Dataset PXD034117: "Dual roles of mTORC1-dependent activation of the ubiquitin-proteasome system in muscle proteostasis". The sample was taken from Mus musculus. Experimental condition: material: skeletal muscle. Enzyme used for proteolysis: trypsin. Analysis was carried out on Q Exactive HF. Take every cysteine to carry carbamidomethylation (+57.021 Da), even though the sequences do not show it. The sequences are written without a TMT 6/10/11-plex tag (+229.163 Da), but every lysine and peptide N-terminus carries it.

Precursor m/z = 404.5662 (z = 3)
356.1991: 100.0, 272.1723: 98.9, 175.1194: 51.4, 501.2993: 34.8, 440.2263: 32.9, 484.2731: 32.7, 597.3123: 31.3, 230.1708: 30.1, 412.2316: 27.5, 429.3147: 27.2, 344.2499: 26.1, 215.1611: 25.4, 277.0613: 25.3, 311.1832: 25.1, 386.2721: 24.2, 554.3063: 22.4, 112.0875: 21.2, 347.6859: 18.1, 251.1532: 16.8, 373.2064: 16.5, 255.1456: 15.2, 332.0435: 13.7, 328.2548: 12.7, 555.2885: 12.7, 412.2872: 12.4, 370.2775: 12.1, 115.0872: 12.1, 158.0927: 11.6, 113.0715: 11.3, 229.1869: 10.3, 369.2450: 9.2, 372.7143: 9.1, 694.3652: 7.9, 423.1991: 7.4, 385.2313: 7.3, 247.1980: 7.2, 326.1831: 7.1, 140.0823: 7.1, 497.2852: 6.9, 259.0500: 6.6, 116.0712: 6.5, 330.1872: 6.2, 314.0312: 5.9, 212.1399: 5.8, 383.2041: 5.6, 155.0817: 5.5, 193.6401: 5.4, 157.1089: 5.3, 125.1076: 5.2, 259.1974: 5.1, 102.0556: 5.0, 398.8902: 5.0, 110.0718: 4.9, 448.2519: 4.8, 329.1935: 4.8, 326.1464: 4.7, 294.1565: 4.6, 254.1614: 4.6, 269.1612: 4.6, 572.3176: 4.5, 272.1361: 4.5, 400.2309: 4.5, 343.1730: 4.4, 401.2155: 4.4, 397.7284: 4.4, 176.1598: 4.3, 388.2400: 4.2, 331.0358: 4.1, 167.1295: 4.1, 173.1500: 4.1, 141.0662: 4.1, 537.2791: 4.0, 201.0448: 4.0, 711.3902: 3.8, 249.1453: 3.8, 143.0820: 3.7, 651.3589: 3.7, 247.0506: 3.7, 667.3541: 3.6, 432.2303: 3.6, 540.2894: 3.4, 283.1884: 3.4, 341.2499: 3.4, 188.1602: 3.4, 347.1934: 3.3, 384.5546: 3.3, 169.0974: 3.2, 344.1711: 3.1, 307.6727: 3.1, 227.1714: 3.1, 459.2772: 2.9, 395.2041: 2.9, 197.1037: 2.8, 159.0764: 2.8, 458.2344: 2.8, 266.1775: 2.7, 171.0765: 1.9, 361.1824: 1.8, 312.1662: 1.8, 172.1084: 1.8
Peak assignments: 175.1194 (y1+); 272.1723 (y2+); 401.2155 (y3+); 307.6727 (y5++); 711.3902 (y6+); 356.1991 (y6++); 386.2721 (b1+); 193.6401 (b1++); 501.2993 (b2+); 251.1532 (b2++); 157.1089 (y1-H2O+); 158.0927 (y1-NH3+); 254.1614 (y2-H2O+); 255.1456 (y2-NH3+); 383.2041 (y3-H2O+); 540.2894 (y4-NH3+); 597.3123 (y5-NH3+); 694.3652 (y6-NH3+); 347.1934 (y6-H2O++); 347.6859 (y6-NH3++); 484.2731 (b2-NH3+); 397.7284 (b5-NH3++); 398.8902 (p-NH3+++); 155.0817 (internal PG); 311.1832 (internal PGR); 343.1730 (internal GRE); 440.2263 (internal PGRE); 537.2791 (internal PGREP); 102.0556 (Imm-E); 112.0875 (Imm-R-NH3); 230.1708 (intact tag)
Likeliest peptide: RDPGREPR (99%)
PTMs: only the fixed ones | Molecular formula: C47[13C]4H87N18[15N]O15 | Calculated monoisotopic mass: 1210.6734 Da | Precursor error: +2.8 ppm | Bond coverage: 6 of 7 | Source protein: Fibronectin type III and SPRY domain-containing protein 2 (Fsd2, Q8BZ52) | Taxon: Mus musculus